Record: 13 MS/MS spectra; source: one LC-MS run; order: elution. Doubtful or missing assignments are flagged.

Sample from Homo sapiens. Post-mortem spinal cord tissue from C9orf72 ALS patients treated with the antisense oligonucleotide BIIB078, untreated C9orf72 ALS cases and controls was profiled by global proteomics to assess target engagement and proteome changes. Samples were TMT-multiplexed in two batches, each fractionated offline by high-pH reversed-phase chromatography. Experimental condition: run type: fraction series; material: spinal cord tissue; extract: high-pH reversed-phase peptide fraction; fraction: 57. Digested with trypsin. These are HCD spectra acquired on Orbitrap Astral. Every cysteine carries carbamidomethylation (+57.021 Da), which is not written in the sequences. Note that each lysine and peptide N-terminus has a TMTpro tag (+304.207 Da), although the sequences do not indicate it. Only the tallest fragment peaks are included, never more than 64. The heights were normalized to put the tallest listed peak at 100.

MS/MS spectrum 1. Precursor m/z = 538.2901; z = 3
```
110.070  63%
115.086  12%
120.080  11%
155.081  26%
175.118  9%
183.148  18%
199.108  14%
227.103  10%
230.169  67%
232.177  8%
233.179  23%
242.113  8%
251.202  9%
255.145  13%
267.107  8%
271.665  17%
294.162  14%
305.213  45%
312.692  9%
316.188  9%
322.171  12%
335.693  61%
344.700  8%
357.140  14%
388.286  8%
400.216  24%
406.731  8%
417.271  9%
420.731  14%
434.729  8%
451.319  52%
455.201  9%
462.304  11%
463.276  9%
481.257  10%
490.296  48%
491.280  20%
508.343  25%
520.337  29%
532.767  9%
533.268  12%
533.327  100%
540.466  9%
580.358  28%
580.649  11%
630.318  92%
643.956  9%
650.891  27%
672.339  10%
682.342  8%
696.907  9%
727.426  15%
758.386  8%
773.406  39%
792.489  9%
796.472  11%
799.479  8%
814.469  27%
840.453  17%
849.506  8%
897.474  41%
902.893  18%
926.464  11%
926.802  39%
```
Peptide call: GQPEGPLPSSSPR
Chance of being right: 99%
Mass error: -3.5 ppm
Source protein: Tuberin (TSC2, P49815)
Peak identities:
175.118 → y_1
255.145 → y_2-NH3
305.213 → tag ion
420.731 → y_8++
462.304 → a_2
490.296 → b_2
533.268 → y_5
630.318 → y_6
773.406 → b_5
840.453 → y_8
897.474 → y_9

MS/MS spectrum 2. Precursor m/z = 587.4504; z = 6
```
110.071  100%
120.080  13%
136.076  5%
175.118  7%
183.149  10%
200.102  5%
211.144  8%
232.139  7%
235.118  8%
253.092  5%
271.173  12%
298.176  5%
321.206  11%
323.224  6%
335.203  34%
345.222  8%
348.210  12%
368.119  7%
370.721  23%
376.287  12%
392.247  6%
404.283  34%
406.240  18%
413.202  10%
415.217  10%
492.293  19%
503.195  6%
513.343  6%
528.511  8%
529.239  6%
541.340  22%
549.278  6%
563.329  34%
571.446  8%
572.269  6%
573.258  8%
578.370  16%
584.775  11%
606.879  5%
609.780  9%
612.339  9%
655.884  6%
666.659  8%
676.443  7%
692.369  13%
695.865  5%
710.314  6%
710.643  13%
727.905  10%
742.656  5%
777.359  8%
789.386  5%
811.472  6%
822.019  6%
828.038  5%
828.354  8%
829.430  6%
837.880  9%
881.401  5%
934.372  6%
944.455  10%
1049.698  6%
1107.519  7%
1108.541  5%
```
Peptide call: VHQAAPLSDAPHDDAHGNFQYDHEAFLGR
Chance of being right: 99%
Mass error: -2.5 ppm
Source protein: Reticulocalbin-3 (RCN3, Q96D15)
Peak identities:
110.071 → imm(H)
120.080 → imm(F)
136.076 → imm(Y)
175.118 → y_1
183.149 → internal PL-CO
200.102 → internal QA
211.144 → internal PL
232.139 → y_2
235.118 → internal PH
253.092 → internal HD
271.173 → b_2++
298.176 → internal PLS
335.203 → b_3++
345.222 → y_3
368.119 → internal HDD
370.721 → b_4++
376.287 → a_1
404.283 → b_1
406.240 → b_5++
413.202 → internal PLSD
415.217 → y_7++
492.293 → y_4
513.343 → a_2
541.340 → b_2
563.329 → y_5
609.780 → y_10-NH3++
612.339 → b_9++
692.369 → y_6
710.314 → y_18+++
710.643 → y_18+++ 13C
742.656 → y_19+++
777.359 → y_13++
811.472 → b_5
829.430 → y_7
881.401 → y_15++
944.455 → y_8
1107.519 → y_9

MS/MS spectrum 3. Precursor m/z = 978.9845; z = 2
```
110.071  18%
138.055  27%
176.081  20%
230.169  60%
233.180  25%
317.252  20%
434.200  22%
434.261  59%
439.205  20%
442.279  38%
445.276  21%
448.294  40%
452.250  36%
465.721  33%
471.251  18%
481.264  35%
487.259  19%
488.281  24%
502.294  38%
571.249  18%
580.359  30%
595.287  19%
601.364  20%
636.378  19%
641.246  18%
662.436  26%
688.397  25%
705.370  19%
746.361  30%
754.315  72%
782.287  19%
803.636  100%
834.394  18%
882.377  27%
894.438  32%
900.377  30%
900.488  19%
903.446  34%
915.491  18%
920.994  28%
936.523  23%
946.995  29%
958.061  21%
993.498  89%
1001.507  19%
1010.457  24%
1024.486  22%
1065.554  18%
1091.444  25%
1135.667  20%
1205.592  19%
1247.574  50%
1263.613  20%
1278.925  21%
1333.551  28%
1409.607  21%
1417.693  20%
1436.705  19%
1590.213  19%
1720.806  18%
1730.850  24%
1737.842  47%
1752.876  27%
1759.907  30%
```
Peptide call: M[Oxidation]NVSPDVNYEELAR
Chance of being right: 90%
Mass error: -2.0 ppm
Source protein: 26S proteasome regulatory subunit 6A (PSMC3, P17980)
Peak identities:
439.205 → y_7-NH3++
452.250 → b_1
471.251 → y_4-NH3
488.281 → y_4
502.294 → b_2-CH4SO
601.364 → b_3-CH4SO
688.397 → b_4-CH4SO
894.438 → y_7
993.498 → y_8
1205.592 → y_10

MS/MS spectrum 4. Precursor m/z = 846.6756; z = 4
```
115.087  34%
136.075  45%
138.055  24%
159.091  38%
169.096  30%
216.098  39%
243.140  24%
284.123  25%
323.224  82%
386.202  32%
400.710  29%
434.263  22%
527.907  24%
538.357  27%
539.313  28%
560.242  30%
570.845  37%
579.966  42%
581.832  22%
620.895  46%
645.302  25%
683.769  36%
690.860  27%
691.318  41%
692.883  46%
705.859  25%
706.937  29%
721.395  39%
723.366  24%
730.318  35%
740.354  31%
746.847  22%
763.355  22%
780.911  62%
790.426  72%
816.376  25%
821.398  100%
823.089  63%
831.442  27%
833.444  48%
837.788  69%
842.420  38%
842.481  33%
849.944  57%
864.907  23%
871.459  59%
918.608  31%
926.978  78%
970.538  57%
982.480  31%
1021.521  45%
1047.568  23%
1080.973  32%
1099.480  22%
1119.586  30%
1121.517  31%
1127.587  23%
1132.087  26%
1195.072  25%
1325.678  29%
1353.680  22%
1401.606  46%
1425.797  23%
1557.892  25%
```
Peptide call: QGSDEWGGPAELGPGEAGPGWQDKPPR
Chance of being right: 60%
Other contenders: another sequence or form (40%)
Peak identities:
159.091 → imm(W)
284.123 → internal PGE
692.883 → y_9++
721.395 → y_10++
821.398 → b_5
842.420 → prec-NH3++++
849.944 → y_13++
926.978 → y_15++
1121.517 → b_8
1132.087 → y_19++
1401.606 → b_11-NH3

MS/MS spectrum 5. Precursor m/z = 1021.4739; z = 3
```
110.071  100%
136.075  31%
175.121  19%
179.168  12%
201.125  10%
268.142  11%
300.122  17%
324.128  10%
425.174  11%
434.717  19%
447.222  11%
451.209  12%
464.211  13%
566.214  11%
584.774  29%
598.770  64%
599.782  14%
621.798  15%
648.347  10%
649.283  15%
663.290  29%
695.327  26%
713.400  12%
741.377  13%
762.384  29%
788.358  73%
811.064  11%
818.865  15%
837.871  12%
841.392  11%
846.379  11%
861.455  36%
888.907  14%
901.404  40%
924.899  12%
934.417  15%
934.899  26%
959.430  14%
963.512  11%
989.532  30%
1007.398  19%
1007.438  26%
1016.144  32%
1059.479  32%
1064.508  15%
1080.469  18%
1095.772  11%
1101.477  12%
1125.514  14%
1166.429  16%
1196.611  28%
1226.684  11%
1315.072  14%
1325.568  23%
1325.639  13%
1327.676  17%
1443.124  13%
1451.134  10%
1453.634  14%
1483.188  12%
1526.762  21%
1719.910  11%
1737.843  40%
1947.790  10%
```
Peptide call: ESGYCTGHEPDSLEFSTVGGWVSTR
Chance of being right: 99%
Mass error: -1.6 ppm
Source protein: Alkyldihydroxyacetonephosphate synthase, peroxisomal (AGPS, O00116)
Peak identities:
110.071 → imm(H)
136.075 → imm(Y)
175.121 → y_1
201.125 → internal SL
324.128 → internal GHE
425.174 → internal TGHE
598.770 → b_8++
648.347 → y_5
663.290 → b_9++
741.377 → b_4
762.384 → y_7
861.455 → y_8
901.404 → b_5
924.899 → b_14-H2O++
1007.438 → b_15++
1059.479 → b_7
1101.477 → b_17++
1196.611 → y_11
1315.072 → y_24++
1325.568 → b_9
1325.639 → y_12
1737.843 → y_16

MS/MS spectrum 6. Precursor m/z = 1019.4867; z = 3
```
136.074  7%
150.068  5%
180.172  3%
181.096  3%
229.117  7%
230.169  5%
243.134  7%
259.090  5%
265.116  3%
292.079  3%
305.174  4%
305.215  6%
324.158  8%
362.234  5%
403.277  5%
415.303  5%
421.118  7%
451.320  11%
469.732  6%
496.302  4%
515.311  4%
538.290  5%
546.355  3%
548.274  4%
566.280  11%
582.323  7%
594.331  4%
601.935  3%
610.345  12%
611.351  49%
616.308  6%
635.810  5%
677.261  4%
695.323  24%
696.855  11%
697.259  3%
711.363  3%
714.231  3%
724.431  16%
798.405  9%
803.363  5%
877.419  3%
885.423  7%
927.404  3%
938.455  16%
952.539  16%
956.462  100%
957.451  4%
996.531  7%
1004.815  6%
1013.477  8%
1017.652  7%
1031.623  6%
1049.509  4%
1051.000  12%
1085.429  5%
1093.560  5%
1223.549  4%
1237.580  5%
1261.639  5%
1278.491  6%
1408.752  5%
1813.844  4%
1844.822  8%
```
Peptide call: GYGESSAPPEIEEYCMEVLCK
Chance of being right: 99%
Mass error: -3.0 ppm
Source protein: Bifunctional epoxide hydrolase 2 (EPHX2, P34913)
Peak identities:
136.074 → imm(Y)
229.117 → internal EV
243.134 → internal EI
259.090 → internal EE
292.079 → internal CM
305.215 → tag ion
362.234 → b_1
421.118 → internal CME
451.320 → y_1
566.280 → internal PPEIE
582.323 → b_3
594.331 → y_2-NH3
611.351 → y_2
695.323 → y_8-NH3++
711.363 → b_4
724.431 → y_3
798.405 → b_5
885.423 → b_6
938.455 → b_7-H2O
952.539 → y_5
956.462 → b_7
1013.477 → prec-H2O+++
1051.000 → y_14++
1813.844 → b_14

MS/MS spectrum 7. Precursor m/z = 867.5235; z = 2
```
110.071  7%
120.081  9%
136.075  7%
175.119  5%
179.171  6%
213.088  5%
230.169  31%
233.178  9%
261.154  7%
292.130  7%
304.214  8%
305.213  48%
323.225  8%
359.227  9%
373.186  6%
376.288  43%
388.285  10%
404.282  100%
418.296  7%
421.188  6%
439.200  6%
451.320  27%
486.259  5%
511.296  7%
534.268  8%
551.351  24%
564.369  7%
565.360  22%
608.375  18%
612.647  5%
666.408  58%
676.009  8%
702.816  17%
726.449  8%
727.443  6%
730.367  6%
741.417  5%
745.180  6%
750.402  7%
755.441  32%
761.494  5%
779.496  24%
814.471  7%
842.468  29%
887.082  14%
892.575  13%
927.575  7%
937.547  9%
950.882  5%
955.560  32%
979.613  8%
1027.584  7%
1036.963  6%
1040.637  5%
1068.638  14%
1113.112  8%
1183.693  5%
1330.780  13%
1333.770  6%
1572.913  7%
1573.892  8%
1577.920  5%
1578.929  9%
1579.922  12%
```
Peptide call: VFGFSLITNK
Chance of being right: 99%
Mass error: -2.8 ppm
Source protein: Purine nucleoside phosphorylase (PNP, P00491)
Peak identities:
120.081 → imm(F)
292.130 → internal GFS
305.213 → tag ion
376.288 → a_1
404.282 → b_1
439.200 → internal FGFS
451.320 → y_1
551.351 → b_2
565.360 → y_2
608.375 → b_3
666.408 → y_3
727.443 → a_4
755.441 → b_4
761.494 → y_4-H2O
779.496 → y_4
842.468 → b_5
892.575 → y_5
937.547 → b_6-H2O
955.560 → b_6
979.613 → y_6
1068.638 → b_7
1183.693 → y_8
1330.780 → y_9

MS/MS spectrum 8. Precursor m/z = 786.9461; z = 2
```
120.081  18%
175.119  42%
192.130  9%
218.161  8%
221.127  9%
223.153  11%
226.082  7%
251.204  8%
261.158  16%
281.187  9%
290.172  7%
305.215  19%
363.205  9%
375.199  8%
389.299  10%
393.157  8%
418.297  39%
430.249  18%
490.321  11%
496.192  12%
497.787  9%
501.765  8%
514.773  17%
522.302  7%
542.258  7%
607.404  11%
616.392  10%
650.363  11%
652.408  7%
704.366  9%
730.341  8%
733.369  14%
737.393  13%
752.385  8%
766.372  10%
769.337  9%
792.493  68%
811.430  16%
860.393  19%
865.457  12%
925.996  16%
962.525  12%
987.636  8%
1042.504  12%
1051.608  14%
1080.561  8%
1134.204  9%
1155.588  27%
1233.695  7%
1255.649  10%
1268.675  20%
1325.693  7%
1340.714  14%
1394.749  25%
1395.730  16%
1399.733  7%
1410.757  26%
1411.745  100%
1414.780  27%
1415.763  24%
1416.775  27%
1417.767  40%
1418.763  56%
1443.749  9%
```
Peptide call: LLFNMAGVTFR
Chance of being right: 99%
Mass error: -2.7 ppm
Source protein: Deoxycytidylate deaminase (DCTD, P32321)
Peak identities:
120.081 → imm(F)
175.119 → y_1
305.215 → tag ion
393.157 → internal FNM
418.297 → b_1
522.302 → y_4
650.363 → y_6
792.493 → b_4
1042.504 → y_9
1155.588 → y_10
1233.695 → b_9-H2O

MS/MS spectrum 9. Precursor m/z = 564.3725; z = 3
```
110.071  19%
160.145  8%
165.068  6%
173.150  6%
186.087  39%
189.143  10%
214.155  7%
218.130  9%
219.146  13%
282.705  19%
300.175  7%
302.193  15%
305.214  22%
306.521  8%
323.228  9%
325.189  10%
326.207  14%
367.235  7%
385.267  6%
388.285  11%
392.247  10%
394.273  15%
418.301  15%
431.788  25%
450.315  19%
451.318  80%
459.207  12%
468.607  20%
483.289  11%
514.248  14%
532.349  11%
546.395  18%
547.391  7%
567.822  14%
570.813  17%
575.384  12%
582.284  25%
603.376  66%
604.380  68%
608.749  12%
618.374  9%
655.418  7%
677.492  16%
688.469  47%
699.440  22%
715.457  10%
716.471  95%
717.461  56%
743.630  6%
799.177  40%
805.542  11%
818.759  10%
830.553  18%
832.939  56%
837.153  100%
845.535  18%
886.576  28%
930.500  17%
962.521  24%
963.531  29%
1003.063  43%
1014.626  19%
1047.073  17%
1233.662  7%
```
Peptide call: LNAILGQIIK
Chance of being right: 99%
Mass error: -2.7 ppm
Source protein: Glutamate receptor 1 (GRIA1, P42261)
Peak identities:
282.705 → y_2++
305.214 → tag ion
418.301 → b_1
431.788 → y_5++
451.318 → y_1
532.349 → b_2
546.395 → y_2-H2O
575.384 → a_3
603.376 → b_3
677.492 → y_3
688.469 → a_4
699.440 → b_4-NH3
716.471 → b_4
805.542 → y_4
845.535 → y_5-NH3
886.576 → b_6
1014.626 → b_7

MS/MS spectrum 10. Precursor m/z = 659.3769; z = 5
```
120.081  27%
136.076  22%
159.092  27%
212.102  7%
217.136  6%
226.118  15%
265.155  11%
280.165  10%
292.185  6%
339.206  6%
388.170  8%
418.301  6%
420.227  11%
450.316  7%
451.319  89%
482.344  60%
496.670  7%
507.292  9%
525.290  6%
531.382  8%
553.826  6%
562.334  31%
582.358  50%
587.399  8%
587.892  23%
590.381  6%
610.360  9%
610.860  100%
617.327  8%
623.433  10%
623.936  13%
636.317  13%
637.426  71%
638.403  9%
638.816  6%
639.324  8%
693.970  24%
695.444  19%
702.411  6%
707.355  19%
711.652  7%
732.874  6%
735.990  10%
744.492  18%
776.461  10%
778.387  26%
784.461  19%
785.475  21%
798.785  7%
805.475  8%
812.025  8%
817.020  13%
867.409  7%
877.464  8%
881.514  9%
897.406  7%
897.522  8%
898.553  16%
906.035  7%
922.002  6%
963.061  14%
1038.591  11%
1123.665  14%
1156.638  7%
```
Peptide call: LLKPGGVLTYCNLTSWGELMK
Chance of being right: 99%
Mass error: -1.9 ppm
Source protein: Guanidinoacetate N-methyltransferase (GAMT, Q14353)
Peak identities:
136.076 → imm(Y)
159.092 → imm(W)
212.102 → internal PGG
418.301 → b_1
451.319 → y_1
482.344 → b_3++
525.290 → y_6-H2O++
531.382 → b_2
582.358 → y_2
587.892 → b_6++
637.426 → b_7++
693.970 → b_8++
695.444 → y_3
744.492 → b_9++
817.020 → b_10-H2O++
881.514 → y_5
897.522 → b_11-NH3++
906.035 → b_11++
963.061 → b_12++

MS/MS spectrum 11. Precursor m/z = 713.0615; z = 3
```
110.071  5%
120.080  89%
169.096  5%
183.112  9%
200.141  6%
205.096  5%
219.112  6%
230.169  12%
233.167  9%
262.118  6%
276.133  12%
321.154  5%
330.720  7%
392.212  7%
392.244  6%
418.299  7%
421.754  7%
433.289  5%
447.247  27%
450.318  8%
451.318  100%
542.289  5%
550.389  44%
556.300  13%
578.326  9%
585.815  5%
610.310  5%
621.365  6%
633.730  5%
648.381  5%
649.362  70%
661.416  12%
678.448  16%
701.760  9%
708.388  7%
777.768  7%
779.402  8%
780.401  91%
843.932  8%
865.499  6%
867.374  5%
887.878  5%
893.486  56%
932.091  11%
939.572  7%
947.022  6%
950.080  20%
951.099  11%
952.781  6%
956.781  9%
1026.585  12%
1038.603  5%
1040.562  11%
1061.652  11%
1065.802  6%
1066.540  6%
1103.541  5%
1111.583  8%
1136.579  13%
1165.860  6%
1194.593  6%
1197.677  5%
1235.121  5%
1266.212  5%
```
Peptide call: SWAMLFASGGFQVK
Chance of being right: 99%
Mass error: -2.8 ppm
Source protein: Lambda-crystallin homolog (CRYL1, Q9Y2S2)
Peak identities:
120.080 → imm(F)
205.096 → internal GF
219.112 → internal FA
262.118 → internal GGF
276.133 → internal FQ
392.244 → b_1
451.318 → y_1
550.389 → y_2
578.326 → b_2
621.365 → a_3
649.362 → b_3
661.416 → y_3-NH3
678.448 → y_3
780.401 → b_4
865.499 → y_5-NH3
893.486 → b_5
939.572 → y_6
1026.585 → y_7
1040.562 → b_6
1111.583 → b_7

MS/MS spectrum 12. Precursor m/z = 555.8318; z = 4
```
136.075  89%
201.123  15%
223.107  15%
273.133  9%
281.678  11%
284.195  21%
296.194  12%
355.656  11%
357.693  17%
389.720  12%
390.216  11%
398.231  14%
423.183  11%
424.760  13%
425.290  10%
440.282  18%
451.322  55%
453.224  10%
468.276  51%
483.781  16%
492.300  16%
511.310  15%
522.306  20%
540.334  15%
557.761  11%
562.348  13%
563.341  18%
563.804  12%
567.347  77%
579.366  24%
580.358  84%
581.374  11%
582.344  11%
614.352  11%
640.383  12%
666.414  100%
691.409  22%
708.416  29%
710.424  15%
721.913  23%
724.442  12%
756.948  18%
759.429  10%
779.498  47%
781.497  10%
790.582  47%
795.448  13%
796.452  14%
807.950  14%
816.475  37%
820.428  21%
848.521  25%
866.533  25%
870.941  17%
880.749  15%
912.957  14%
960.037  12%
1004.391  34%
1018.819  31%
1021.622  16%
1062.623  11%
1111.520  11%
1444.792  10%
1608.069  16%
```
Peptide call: YVVLSYLGLLSQEK
Chance of being right: 99%
Mass error: -3.7 ppm
Source protein: Bcl-2-like protein 13 (BCL2L13, Q9BXK5)
Peak identities:
136.075 → imm(Y)
201.123 → internal LS
281.678 → y_2-H2O++
284.195 → internal LGL
389.720 → y_4-NH3++
398.231 → y_4++
440.282 → a_1
451.322 → y_1
468.276 → b_1
511.310 → y_6++
562.348 → y_2-H2O
563.341 → y_2-NH3
567.347 → b_2
580.358 → y_2
666.414 → b_3
708.416 → y_3
779.498 → b_4
795.448 → y_4
848.521 → b_5-H2O
866.533 → b_5
1021.622 → y_6

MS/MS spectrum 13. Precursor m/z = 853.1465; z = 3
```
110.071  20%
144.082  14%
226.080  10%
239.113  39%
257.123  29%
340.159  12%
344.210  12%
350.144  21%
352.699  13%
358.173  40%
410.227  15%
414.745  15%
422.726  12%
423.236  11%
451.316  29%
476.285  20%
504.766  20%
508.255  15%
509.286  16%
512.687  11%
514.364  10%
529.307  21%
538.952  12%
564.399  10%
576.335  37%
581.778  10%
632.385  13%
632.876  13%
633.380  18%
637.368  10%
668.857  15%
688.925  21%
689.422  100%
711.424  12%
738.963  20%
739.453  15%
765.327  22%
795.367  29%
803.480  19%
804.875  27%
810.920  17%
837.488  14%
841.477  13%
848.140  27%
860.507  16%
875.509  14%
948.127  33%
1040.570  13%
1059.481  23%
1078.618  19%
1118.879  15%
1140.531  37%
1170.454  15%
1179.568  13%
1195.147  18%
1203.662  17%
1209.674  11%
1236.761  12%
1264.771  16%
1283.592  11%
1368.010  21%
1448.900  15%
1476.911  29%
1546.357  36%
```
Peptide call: RLETFLSLLVQNLAPAETHT
Chance of being right: 90%
Mass error: -2.3 ppm
Source protein: Inositol polyphosphate 1-phosphatase (INPP1, P49441)
Peak identities:
110.071 → imm(H)
239.113 → y_2-H2O
257.123 → y_2
340.159 → y_3-H2O
358.173 → y_3
476.285 → b_5++
576.335 → b_7++
632.876 → b_8++
633.380 → b_8++ 13C
689.422 → b_9++
738.963 → b_10++
1040.570 → y_19-NH3++
1236.761 → a_8
1264.771 → b_8
1476.911 → b_10